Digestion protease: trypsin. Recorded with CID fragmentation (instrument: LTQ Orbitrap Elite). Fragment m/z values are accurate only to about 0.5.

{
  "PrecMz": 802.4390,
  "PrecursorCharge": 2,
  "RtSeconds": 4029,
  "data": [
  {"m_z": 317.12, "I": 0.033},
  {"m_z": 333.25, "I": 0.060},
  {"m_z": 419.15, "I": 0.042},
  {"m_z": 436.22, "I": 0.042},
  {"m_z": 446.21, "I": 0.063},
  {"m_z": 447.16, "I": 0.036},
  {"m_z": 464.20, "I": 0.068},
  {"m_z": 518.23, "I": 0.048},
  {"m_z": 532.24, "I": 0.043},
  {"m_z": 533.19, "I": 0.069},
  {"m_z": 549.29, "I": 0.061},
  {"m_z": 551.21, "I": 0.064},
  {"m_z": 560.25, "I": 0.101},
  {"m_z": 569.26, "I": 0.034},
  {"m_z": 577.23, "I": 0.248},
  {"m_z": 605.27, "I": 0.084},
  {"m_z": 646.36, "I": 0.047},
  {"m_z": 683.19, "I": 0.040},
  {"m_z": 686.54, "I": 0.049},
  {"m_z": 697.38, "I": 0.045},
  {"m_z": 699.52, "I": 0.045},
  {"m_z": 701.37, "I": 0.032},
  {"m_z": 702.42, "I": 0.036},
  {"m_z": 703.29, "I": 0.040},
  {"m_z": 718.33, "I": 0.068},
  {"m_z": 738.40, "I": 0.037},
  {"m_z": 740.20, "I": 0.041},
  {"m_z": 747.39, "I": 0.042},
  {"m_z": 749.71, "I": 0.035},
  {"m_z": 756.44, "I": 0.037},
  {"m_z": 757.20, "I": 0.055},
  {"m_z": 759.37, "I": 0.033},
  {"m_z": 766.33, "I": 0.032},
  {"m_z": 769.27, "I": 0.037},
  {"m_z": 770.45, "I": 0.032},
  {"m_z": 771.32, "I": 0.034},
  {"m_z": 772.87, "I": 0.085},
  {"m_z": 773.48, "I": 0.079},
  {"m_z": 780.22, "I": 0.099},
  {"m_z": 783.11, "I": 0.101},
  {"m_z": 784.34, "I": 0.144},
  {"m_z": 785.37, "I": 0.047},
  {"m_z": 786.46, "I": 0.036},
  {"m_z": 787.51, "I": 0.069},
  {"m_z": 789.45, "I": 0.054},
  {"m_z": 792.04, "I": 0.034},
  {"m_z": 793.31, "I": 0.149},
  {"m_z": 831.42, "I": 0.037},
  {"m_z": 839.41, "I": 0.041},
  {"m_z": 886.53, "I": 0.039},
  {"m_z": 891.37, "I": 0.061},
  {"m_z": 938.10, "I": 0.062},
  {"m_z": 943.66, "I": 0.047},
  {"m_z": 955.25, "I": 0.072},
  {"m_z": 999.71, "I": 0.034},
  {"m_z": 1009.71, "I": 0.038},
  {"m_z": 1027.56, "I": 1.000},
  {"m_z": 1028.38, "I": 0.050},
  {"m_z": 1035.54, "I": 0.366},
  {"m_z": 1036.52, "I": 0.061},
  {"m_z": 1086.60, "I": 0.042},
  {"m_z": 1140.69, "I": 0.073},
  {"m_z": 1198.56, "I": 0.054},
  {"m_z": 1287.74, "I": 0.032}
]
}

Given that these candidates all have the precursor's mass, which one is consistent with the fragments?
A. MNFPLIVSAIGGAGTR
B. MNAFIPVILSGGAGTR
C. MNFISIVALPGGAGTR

Selected: B, MNAFIPVILSGGAGTR.

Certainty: confident
Interpreted peaks: 333.25 = y3 | 518.23 = y6 | 605.27 = y7 | 718.33 = y8 | 831.42 = y9 | 1027.56 = y11 | 1140.69 = y12 | 1287.74 = y13 | 317.12 = b3 | 464.20 = b4 | 577.23 = b5 | 773.48 = b7 | 886.53 = b8 | 999.71 = b9 | 1086.60 = b10 | 701.37 = y8-NH3 | 446.21 = b4-H2O | 560.25 = b5-NH3 | 756.44 = b7-NH3 | 436.22 = a4 | 549.29 = a5 | 646.36 = a6 | 793.31 = p-H2O^2+ | 1028.38 = y11 iso1